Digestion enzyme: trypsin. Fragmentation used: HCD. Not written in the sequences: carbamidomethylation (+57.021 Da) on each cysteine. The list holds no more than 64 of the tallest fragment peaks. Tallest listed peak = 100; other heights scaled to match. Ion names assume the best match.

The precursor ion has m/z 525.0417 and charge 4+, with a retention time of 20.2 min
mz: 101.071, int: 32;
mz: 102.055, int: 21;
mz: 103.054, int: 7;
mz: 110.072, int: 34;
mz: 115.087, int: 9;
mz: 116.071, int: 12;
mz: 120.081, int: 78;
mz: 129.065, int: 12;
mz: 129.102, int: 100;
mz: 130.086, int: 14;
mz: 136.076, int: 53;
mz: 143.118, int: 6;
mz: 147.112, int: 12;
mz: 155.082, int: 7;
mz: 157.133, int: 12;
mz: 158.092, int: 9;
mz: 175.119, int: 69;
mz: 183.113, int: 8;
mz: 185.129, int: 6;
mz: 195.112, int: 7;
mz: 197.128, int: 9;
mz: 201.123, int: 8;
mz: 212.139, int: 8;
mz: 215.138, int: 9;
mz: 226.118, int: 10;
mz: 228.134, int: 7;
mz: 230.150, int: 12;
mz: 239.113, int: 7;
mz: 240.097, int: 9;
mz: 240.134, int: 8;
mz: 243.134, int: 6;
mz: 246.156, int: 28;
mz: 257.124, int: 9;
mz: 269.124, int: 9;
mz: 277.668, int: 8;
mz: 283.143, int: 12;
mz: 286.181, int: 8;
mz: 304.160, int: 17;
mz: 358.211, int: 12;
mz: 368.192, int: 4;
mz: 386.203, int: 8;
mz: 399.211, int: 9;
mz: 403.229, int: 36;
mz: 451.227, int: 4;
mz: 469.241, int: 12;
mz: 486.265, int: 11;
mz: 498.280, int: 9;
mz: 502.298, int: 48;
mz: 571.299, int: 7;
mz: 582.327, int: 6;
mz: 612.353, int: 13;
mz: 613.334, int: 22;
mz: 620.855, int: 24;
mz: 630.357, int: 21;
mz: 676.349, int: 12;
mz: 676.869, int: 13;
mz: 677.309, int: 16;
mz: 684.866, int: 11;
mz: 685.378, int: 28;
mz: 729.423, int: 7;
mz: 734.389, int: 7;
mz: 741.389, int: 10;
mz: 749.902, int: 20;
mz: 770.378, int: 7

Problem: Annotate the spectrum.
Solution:
immonium Q: 101.071
immonium E: 102.055
y1-NH3: 158.092
y1: 175.119
b2-H2O: 212.139
IE-CO internal: 215.138
VQ internal: 228.134
b2: 230.150
IE internal: 243.134
QQ internal: 257.124
y2: 304.160
b3: 358.211
y3-NH3: 386.203
y3: 403.229
b4-NH3: 469.241
b4: 486.265
y4: 502.298
b9 2+: 571.299
b5-NH3: 582.327
y5-H2O: 612.353
y5-NH3: 613.334
y10 2+: 620.855
y5: 630.357
b11-NH3 2+: 676.349
y11-NH3 2+: 676.869
b11 2+: 684.866
y11 2+: 685.378
y6: 729.423
b12 2+: 734.389
y12-NH3 2+: 741.389
y12 2+: 749.902

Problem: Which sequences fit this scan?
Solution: TKQQIEEQRVQVQVVER (confidence 98%)

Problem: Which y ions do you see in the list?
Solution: y1, y2, y3, y4, y5, y6, y10, y11 and y12.

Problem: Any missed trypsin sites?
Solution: 2; cleavage was missed after K2 and R9.

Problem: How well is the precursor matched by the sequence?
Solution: We calculate m/z 525.0407, so the error is +1.8 ppm.

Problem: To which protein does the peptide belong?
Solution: Flotillin-1 (FLOT1, O75955), residues 245 to 261.